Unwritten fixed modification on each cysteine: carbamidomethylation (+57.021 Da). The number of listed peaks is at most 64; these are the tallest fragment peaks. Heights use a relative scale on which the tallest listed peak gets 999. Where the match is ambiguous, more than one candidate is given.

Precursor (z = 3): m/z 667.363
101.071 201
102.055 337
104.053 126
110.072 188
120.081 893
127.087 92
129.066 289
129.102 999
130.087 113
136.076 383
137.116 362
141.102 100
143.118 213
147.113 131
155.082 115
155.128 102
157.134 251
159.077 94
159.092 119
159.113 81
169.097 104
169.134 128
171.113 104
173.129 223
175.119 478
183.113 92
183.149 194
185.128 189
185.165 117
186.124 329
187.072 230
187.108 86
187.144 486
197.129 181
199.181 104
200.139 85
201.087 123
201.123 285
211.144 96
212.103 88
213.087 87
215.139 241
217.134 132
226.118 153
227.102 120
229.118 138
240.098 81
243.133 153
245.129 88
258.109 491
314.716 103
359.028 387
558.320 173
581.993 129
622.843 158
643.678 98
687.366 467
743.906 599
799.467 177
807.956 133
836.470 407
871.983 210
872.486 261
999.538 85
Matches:
  AGEAGKLEEVMQELRALR: 99%
Modified residues: none; Molecular formula: C84H146N26O28S; Monoisotopic mass: 1999.0521 Da; Explained intensity: 34%; Source protein: Coronin-1B (CORO1B, Q9BR76); Organism: Homo sapiens; Observed mass: 1999.067 Da
Peaks accounted for: y1 +R at 175.119 | y5 2+ at 314.716 | y9 2+ at 558.320 | y10 2+ +E at 622.843 | y11 2+ +E at 687.366 | y12 2+ +L at 743.906 | y13 2+ +K at 807.956 | y14 2+ +G at 836.470 | y15 2+ +A at 871.983 | y17 3+ +GE at 643.678 | b2 +AG at 129.066 | b3 +E at 258.109 | y8-NH3 at 999.538 | b3-H2O at 240.098 | a2 at 101.071 | E immonium at 102.055 | M immonium at 104.053 | y15 2+ isotope at 872.486

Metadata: Sample species: Homo sapiens. The sample: material: breast tumour tissue (FFPE) spiked with super-SILAC mix. enzyme=trypsin. Method used for fragmentation: HCD.